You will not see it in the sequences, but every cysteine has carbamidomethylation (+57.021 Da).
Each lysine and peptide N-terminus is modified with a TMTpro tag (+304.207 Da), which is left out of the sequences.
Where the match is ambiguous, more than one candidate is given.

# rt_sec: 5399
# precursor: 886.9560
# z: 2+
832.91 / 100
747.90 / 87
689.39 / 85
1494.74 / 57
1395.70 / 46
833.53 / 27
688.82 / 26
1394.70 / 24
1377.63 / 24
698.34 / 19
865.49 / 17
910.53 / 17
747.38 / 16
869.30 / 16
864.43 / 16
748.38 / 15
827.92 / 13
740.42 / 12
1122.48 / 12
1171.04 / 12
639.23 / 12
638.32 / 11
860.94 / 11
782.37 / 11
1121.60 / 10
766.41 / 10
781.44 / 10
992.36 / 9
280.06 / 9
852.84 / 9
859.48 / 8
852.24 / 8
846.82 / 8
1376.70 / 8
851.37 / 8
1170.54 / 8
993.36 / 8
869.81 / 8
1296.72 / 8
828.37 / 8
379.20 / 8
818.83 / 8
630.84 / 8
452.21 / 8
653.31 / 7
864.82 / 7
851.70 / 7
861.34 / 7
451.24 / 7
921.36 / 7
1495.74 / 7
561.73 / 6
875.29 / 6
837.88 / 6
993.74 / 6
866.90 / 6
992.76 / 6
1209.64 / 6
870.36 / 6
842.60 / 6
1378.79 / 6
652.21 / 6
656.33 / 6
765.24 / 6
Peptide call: FAELVGAESSVVCT - 90%
Modified residues: only the fixed ones
Chemical formula: C71[13C]7H126N16[15N]2O26S
Monoisotopic mass: 1771.8987 Da
Error: -0.7 ppm
Protein's organism: Streptomyces formicae
Termini: one end was not made by the enzyme
Annotation: 280.06 y2; 379.20 y3; 452.21 b1; 747.38 b4-18; 765.24 b4; 781.44 y7; 852.24 y8; 864.43 b5; 921.36 b6; 992.36 b7; 1121.60 y11 or b8; 1376.70 b11-18; 1394.70 b11

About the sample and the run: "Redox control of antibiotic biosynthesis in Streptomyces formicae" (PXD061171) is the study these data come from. Taxonomy: Streptomyces formicae. Conditions of this sample: material: whole-cell biomass; medium: SFM agar; time: 5 days growth. Protease: trypsin. Acquisition details: instrument Orbitrap Eclipse, fragmentation CID. The fragment scans are low resolution (about ±0.5 m/z).